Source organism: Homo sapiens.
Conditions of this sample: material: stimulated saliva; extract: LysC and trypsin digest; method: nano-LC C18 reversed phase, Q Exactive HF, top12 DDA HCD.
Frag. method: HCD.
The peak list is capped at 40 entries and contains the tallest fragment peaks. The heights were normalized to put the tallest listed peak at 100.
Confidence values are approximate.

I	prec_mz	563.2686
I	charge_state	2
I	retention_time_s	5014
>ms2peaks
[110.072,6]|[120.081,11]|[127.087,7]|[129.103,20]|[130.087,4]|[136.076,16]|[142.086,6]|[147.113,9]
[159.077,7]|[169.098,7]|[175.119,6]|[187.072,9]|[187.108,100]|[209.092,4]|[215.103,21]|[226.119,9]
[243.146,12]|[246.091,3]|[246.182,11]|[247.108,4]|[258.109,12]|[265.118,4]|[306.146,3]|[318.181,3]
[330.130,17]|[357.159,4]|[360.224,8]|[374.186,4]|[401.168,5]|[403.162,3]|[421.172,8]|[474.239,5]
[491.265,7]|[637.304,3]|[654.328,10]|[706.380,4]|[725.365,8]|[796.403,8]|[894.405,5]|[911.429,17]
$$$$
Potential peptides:
- DVDAAYMNKV: firm
Mods: none
Error: +4.8 ppm
Share of listed intensity explained: 73%
Cleavages seen: 7 of 9
Observed mass: 1124.523 Da
Order not shown by the fragments: D1-V2, K9-V10
Fragment annotation:
136.076: imm(Y)
159.077: int(DA-CO)
187.072: int(DA)
187.108: a2+
215.103: b2+
243.146: int(NK)
246.091: int(MN)
246.182: y2+
258.109: int(DAA)
306.146: int(AAY)
330.130: b3+
360.224: y3+
374.186: int(MNK)
401.168: b4+
421.172: int(DAAY)
474.239: y4-NH3+
491.265: y4+
637.304: y5-NH3+
654.328: y5+
725.365: y6+
796.403: y7+
894.405: y8-NH3+
911.429: y8+